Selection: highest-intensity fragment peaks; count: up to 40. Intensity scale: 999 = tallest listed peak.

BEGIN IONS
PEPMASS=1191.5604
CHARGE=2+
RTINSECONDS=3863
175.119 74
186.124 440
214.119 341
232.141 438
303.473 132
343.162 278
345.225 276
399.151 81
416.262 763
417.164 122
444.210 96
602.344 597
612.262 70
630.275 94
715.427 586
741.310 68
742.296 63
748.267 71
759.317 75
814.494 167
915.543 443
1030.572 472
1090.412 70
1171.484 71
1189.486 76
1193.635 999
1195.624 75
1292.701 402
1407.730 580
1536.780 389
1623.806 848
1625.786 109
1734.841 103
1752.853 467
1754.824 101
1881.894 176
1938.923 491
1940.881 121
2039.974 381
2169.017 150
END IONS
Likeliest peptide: no reliable match

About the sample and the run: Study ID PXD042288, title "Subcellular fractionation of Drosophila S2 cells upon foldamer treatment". Sample origin: Drosophila melanogaster. Sample details: material: cultured cells; medium: Schneider's Drosophila medium; time: 48 h. The proteins underwent trypsin digestion. How were the spectra acquired? On Q Exactive HF, using HCD.